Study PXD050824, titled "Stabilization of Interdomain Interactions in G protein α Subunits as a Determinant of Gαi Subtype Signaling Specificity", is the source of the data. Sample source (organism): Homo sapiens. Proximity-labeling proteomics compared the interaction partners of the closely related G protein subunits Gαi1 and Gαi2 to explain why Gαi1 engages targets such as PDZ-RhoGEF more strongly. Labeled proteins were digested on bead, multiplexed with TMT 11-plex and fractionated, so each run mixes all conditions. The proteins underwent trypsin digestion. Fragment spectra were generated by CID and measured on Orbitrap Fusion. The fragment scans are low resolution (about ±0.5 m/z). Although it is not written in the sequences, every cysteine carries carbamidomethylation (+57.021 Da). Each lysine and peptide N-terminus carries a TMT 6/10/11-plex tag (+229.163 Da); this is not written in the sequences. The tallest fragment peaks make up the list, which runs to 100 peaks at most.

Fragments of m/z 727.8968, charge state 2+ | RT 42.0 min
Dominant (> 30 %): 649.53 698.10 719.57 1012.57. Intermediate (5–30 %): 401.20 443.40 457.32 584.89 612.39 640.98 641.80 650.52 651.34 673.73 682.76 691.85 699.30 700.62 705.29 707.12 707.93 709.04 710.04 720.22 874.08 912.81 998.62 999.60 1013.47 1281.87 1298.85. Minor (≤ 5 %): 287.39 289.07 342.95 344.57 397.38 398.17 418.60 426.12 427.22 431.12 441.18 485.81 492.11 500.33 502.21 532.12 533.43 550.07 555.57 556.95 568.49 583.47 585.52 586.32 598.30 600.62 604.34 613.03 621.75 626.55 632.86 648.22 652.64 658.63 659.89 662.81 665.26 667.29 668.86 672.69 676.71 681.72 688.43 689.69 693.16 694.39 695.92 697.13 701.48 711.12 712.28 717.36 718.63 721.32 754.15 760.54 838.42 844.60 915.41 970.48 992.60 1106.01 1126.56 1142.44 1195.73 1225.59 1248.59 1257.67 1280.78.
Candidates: {"GRPAVCQPQGR": "very strong, 99%"}
PTMs: only the fixed ones
Calculated mass: 1453.7775 Da
Precursor error: +1.1 ppm
Explained intensity: 20%
Bond coverage: 4 of 10
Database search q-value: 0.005
Protein: Keratinocyte proline-rich protein (KPRP, Q5T749)
Identified fragments: {"287.39": "b1", "443.40": "b2", "457.32": "y4", "583.47": "a4", "584.89": "y10^2+", "640.98": "b10^2+", "998.62": "b7", "999.60": "b7 iso1", "1012.57": "y9", "1013.47": "y9 iso1", "1195.73": "a9", "1280.78": "b10"}